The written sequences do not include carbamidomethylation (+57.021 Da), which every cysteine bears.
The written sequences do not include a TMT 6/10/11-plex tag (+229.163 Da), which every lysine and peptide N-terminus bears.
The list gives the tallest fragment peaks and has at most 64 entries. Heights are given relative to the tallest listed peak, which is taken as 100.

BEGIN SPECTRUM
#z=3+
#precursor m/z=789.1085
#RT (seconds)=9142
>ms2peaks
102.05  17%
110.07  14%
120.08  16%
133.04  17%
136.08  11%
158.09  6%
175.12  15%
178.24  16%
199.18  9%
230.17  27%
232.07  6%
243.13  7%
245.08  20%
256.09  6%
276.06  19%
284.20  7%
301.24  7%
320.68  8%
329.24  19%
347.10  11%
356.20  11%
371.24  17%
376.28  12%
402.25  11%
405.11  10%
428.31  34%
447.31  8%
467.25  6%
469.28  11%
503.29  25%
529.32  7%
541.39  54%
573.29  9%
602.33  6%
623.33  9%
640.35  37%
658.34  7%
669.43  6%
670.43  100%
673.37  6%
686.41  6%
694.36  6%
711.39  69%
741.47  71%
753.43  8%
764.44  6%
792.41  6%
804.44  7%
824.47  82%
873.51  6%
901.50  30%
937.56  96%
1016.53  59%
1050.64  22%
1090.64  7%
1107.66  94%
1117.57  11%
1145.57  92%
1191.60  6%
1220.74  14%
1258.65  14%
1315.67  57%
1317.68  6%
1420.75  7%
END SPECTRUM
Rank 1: VVIEACDELGIILAHTNLR (very high, 99%)
Theoretical neutral mass: 2364.3038 Da
Explained intensity: 86%
Backbone bonds with an ion: 17 of 18
Protein's organism: Felis catus
Stretches of unproven order: N17-L18
Identified fragments: [(102.05, "imm(E)"), (110.07, "imm(H)"), (133.04, "imm(C(cam))"), (158.09, "y1-NH3"), (175.12, "y1"), (230.17, "tag ion"), (232.07, "AC internal"), (243.13, "IE internal"), (245.08, "DE internal"), (276.06, "CD internal"), (284.20, "LGI internal"), (301.24, "a1"), (320.68, "y5²⁺"), (329.24, "b1"), (347.10, "ACD internal"), (356.20, "y6²⁺"), (402.25, "y3"), (405.11, "CDE internal"), (428.31, "b2"), (469.28, "y8²⁺"), (503.29, "y4"), (541.39, "b3"), (623.33, "y5-NH3"), (640.35, "y5"), (670.43, "b4"), (694.36, "y6-NH3"), (711.39, "y6"), (741.47, "b5"), (824.47, "y7"), (873.51, "a6"), (901.50, "b6"), (937.56, "y8"), (1016.53, "b7"), (1050.64, "y9"), (1090.64, "y10-NH3"), (1107.66, "y10"), (1117.57, "a8"), (1145.57, "b8"), (1220.74, "y11"), (1258.65, "b9"), (1315.67, "b10")]

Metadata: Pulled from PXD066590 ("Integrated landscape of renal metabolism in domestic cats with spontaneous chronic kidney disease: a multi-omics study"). In terms of species, the sample is from Felis catus. Conditions of this sample: material: kidney cortex. Digestion: trypsin. Acquired on Orbitrap Fusion Lumos.